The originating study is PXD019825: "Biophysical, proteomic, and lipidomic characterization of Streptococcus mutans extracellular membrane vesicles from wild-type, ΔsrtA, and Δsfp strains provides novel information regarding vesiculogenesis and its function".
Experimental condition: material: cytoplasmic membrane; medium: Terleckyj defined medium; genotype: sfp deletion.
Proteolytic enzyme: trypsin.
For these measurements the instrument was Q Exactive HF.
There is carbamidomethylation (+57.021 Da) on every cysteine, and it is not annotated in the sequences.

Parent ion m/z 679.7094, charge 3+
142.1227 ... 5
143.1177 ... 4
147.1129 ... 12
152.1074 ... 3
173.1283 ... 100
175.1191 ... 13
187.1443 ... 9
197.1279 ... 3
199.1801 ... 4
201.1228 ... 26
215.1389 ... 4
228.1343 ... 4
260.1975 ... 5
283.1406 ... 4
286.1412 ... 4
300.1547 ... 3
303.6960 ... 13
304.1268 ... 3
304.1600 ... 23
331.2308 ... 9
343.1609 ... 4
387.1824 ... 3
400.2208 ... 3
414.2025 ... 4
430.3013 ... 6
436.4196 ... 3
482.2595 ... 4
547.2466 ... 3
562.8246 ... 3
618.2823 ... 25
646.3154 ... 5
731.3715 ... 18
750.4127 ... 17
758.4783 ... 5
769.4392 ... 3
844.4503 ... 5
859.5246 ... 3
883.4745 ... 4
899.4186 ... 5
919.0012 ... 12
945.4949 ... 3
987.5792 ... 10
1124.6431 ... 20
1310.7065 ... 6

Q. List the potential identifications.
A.
1) SLADLNLWHQTGATVVALK [very strong, 99%]

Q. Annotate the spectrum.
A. y1 +K (147.1129) | y2 +L (260.1975) | y3 +A (331.2308) | y4 +V (430.3013) | y8 (758.4783) | y9 +T (859.5246) | y10 +Q (987.5792) | y11 +H (1124.6431) | y11^2 (562.8246) | y12 +W (1310.7065) | y14^2 +NL (769.4392) | y16^2 +DL (883.4745) | y17^2 +A (919.0012) | b2 +SL (201.1228) | b4 +AD (387.1824) | b5-H2O (482.2595) | a2 (173.1283) | LN internal (228.1343) | LAD internal (300.1547) | DLN internal (343.1609)

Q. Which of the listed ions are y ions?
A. y1, y2, y3, y4, y8, y9, y10, y11, y12, y14, y16 and y17.

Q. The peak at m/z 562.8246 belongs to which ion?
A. m/z: 562.8246 | Ion: y11^2 | Description: the last 11 residues (HQTGATVVALK), charge 2+

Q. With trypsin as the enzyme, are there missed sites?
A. Missed sites: 0.

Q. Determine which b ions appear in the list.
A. b2 and b4.